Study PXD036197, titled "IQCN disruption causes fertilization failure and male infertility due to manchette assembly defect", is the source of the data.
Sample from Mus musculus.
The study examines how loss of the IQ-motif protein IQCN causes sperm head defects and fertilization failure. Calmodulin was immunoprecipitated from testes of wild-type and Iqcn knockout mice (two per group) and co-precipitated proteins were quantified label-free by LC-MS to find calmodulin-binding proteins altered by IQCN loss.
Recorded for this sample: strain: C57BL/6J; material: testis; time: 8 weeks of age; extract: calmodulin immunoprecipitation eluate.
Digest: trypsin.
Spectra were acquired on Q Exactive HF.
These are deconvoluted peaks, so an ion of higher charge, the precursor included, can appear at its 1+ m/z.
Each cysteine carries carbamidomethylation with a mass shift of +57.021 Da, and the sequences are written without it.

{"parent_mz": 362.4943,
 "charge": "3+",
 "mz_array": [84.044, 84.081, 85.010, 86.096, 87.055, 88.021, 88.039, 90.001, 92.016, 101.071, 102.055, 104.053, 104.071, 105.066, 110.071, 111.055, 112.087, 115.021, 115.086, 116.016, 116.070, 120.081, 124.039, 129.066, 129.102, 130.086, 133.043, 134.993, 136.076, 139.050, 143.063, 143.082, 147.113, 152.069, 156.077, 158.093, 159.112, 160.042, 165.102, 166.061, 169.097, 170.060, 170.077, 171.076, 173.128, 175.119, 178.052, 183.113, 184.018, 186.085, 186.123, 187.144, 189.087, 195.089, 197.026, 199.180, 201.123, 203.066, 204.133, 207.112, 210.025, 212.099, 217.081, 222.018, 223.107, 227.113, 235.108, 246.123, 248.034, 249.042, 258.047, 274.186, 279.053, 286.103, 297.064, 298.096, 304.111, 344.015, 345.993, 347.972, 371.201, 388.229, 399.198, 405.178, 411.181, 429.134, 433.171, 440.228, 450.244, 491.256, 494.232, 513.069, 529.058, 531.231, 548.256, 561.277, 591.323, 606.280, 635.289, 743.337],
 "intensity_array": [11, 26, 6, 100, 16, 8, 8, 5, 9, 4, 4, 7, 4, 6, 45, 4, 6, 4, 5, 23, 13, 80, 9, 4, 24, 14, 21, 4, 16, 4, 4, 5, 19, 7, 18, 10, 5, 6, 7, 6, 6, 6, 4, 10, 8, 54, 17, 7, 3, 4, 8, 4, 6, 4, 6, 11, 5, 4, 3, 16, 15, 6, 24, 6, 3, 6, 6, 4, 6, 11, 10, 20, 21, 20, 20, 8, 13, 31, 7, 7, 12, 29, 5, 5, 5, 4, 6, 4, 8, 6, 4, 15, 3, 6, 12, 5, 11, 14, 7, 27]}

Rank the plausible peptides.
TDSFSCNVR (0.99)

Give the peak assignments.
120.081 immonium F, 175.119 y_1+, 388.229 y_3+, 217.081 b_2+, 133.043 immonium C(cam), 274.186 y_2+, 286.103 b_3-H2O+, 87.055 immonium N, 304.111 b_3+, 371.201 y_3-NH3+, 548.256 y_4+, 158.093 y_1-NH3+, 88.039 immonium D, 635.289 y_5+, 433.171 b_4-H2O+, 112.087 immonium R-NH3, 189.087 a_2+, 531.231 y_4-NH3+

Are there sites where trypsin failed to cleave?
No.

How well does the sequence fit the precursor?
The expected m/z is 362.4942, making the error +0.3 ppm.

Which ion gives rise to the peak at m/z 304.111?
m/z 304.111 is assigned as b_3+, that is, the first 3 residues (TDS), charge 1+.

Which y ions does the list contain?
y1, y2, y3, y4 and y5.